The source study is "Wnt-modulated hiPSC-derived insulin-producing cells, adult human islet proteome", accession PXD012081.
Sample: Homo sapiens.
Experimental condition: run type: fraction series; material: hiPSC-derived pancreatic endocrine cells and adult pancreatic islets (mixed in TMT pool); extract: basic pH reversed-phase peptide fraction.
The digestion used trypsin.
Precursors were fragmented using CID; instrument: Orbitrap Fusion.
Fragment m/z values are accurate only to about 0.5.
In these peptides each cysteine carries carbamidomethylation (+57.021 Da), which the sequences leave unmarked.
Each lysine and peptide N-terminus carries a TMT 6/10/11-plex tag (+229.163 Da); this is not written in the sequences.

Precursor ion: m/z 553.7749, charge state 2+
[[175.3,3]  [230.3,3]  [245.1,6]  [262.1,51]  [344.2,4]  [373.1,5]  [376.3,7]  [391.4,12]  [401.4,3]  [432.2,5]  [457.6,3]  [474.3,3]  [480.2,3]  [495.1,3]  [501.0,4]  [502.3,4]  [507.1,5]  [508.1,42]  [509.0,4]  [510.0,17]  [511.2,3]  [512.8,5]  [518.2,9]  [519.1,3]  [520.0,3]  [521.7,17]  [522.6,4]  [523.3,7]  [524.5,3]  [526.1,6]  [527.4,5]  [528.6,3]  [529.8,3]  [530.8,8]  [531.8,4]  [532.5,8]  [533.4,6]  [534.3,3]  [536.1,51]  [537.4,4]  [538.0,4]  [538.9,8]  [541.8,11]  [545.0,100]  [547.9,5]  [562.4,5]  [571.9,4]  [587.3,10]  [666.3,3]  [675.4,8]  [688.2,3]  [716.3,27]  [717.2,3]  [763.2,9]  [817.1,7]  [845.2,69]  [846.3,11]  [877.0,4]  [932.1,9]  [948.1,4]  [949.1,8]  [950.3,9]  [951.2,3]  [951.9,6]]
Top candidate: NGWEESR (confident)
Elemental formula: C44[13C]4H72N13[15N]O16 | Mass error: -0.3 ppm | Explained intensity: 45% | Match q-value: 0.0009 | Protein: Ribosomal RNA processing protein 1 homolog B (RRP1B, Q14684) | Location: 135-141 | Protein's organism: Homo sapiens | Measured neutral mass: 1105.535 Da
Fragment matches: 262.1 (y2) | 391.4 (y3) | 763.2 (y6) | 344.2 (b1) | 587.3 (b3) | 716.3 (b4) | 845.2 (b5) | 245.1 (y2-NH3) | 545.0 (precursor-H2O^2) | 717.2 (b4 M+1) | 846.3 (b5 M+1)